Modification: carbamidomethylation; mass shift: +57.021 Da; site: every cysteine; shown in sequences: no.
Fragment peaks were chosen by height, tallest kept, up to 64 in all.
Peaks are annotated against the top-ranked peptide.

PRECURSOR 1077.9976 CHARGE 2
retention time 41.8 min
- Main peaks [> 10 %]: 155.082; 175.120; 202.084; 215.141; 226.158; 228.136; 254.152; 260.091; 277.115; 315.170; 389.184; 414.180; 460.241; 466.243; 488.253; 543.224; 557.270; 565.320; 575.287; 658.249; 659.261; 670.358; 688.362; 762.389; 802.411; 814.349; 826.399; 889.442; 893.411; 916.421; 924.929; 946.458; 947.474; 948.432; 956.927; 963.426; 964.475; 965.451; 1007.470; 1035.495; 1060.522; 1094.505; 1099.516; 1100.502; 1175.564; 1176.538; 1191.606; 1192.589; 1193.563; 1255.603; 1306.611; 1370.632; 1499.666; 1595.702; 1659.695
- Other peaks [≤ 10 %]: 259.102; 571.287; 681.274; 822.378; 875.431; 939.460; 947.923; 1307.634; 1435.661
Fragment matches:
175.120,y1
466.243,y4
565.320,y5
826.399,y7
939.460,y8
1099.516,y9
1255.603,y11
1370.632,y12
1499.666,y13
1659.695,y14
956.927,y17²⁺
762.389,y7-CH4SO
1191.606,y11-CH4SO
1595.702,y14-CH4SO
924.929,y17-CH4SO²⁺
947.923,y17-H2O²⁺
948.432,y17-NH3²⁺
215.141,a2
254.152,internal PGV
543.224,internal PGVCE
Proposed peptide: EIPGVCEN[+0.9840]GVCINM[+15.9949]VGSFR - firm
Chemical formula: C89H143N25O31S3 | Intensity explained: 38% | Source protein: Fibrillin-1 (FBN1, P35555) | Residues the ladder does not order: E1-I2, P3-V5, G9-V10, N13-M14, G16-F18

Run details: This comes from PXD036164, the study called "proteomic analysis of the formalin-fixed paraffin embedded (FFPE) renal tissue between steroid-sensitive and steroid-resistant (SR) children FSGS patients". The material is from Homo sapiens. The sample: material: kidney biopsy, formalin-fixed paraffin-embedded; clinical group: focal segmental glomerulosclerosis (children). Protease used: trypsin. Setup: Q Exactive HF, HCD.